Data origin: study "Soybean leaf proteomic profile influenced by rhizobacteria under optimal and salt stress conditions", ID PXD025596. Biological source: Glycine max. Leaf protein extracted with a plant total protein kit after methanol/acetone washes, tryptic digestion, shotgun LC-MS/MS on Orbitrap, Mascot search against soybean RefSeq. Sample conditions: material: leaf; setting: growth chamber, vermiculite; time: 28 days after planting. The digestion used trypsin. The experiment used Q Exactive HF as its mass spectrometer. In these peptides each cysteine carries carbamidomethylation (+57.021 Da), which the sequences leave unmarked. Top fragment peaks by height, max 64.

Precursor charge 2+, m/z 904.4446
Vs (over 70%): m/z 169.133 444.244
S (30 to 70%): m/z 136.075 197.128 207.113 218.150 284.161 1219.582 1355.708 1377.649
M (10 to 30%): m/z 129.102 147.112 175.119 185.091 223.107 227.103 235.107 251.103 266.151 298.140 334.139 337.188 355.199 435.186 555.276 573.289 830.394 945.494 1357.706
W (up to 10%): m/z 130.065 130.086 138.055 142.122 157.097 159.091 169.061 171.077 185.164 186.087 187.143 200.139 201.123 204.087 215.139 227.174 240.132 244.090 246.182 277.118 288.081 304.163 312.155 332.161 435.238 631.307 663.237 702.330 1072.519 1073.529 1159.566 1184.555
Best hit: SFPVSAFEIQEEPEAK - 0.99
Modifications: none; Calculated mass: 1806.8676 Da; Intensity explained: 51%; Backbone bonds with an ion: 11 of 15; Observed mass: 1806.875 Da; Stretches of unproven order: S1-F2, S5-A6, E8-I9, P13-E14
Explained peaks: 129.102 y1-H2O | 130.086 y1-NH3 | 147.112 y1 | 200.139 y2-H2O | 201.123 y2-NH3 | 207.113 a2 | 218.150 y2 | 235.107 b2 | 266.151 int. PVS-H2O | 284.161 int. PVS | 298.140 int. PEA | 304.163 a3 | 332.161 b3 | 355.199 int. PVSA | 435.186 int. SAFE | 444.244 y4 | 555.276 y5-H2O | 573.289 y5 | 631.307 int. PVSAFE | 702.330 y6 | 830.394 y7 | 1072.519 y9 | 1073.529 y9+i | 1219.582 y10 | 1377.649 y12